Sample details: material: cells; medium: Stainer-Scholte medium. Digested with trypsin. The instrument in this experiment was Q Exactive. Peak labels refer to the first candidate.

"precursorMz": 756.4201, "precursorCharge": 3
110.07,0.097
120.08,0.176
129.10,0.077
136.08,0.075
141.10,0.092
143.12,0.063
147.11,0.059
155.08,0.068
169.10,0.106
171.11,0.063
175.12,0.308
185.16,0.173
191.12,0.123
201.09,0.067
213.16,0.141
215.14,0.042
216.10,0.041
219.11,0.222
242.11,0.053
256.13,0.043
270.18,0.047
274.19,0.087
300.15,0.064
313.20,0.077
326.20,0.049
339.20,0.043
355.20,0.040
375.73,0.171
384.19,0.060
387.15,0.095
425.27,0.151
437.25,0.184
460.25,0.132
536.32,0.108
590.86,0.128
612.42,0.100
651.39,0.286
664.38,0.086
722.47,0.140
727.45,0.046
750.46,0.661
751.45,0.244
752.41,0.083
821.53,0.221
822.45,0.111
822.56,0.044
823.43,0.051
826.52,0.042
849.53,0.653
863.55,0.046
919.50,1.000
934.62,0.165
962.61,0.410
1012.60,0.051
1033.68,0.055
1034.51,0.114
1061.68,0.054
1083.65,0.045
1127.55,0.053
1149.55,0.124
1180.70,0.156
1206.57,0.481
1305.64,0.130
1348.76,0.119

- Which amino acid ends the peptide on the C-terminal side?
  Residue: arginine (R).

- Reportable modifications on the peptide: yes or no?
  Negative.

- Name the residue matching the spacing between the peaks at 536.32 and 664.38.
  Observed difference: 128.06. Matching residue: glutamine (Q). Residue mass: 128.06.

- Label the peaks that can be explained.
  y1 at 175.12, y2 at 274.19, y3 at 437.25, y4 at 536.32, y5 at 664.38, y7 at 822.45, y8 at 919.50, y8++ at 460.25, y10 at 1149.55, y11 at 1206.57, y12 at 1305.64, b3 at 313.20, b7 at 651.39, b7++ at 326.20, b8 at 750.46, b8++ at 375.73, b9 at 849.53, b9++ at 425.27, b10 at 962.61, b11 at 1061.68, b14 at 1348.76, a2 at 129.10, a8 at 722.47, a9 at 821.53, a10 at 934.62, a11 at 1033.68, internal PA-CO at 141.10, internal GL-CO at 143.12, internal PG at 155.08, internal PA at 169.10, internal GL at 171.11, internal VL-CO at 185.16, internal VL at 213.16, internal SQ at 216.10, internal PAS at 256.13, internal AVV at 270.18, internal PGLA at 339.20, internal PASQ at 384.19, internal VGDD at 387.15, imm. Y at 136.08

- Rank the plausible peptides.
  GVRPGLAVVLVGDDPASQVYVR
ID confidence: 0.99
Close rivals: n/a
Probable second peptide in the scan: AFLPGSLVDLRPVK (2+), giving y1 at 147.11, b2 at 219.11, y5 at 612.42, y6 at 727.45, y7 at 826.52, y10 at 1083.65, y11 at 1180.70